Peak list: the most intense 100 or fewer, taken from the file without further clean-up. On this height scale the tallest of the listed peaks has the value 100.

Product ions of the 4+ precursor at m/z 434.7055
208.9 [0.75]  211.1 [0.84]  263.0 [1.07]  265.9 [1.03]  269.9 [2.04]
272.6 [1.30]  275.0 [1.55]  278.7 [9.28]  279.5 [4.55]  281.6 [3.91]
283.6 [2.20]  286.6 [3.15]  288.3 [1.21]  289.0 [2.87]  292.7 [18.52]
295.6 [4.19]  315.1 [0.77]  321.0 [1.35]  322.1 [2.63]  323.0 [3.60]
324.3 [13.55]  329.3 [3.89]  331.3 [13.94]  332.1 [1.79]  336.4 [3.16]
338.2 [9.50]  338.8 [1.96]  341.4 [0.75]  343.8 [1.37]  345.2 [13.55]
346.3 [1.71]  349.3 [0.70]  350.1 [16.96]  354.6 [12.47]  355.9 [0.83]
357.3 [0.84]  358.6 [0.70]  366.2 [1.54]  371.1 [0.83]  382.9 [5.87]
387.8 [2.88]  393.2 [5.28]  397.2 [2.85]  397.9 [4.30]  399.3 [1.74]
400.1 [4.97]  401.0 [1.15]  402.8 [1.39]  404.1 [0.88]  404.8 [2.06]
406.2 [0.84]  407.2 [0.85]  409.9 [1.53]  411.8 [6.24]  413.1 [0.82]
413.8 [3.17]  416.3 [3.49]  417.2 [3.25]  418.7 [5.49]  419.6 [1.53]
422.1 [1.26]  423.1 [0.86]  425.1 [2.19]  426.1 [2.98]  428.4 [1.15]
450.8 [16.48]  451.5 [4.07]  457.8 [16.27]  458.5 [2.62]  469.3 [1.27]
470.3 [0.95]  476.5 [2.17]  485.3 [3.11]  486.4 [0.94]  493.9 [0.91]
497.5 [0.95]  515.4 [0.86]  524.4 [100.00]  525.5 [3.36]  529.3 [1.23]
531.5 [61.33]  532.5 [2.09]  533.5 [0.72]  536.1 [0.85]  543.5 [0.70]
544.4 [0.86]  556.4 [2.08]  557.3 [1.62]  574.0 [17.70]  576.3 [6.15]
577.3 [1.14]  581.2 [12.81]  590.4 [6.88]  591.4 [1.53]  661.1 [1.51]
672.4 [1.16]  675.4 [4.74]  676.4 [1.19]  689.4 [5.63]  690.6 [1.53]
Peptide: TRASC[Carbamidomethyl]VFDIEAC[Propionamide]HR (0.65); alternatively none of these (0.35)
Neutral mass: 1734.793 Da
Fragment assignments: {"338.2": "b6^2", "354.6": "y8^3", "416.3": "b4", "457.8": "y7^2", "531.5": "y8^2", "576.3": "b5", "577.3": "b5 M+1", "581.2": "y9^2 or b10-H2O^2", "675.4": "b6", "676.4": "b6 M+1"}

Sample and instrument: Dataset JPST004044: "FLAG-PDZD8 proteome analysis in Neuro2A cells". In terms of species, the sample is from Mus musculus. Experimental condition: strain: Neuro2A; material: cells; extract: FLAG immunoprecipitate. Proteins were subjected to digestion with trypsin. The mass spectrometer was LTQ Orbitrap. Fragments were measured at unit resolution, so match them within 0.5 m/z.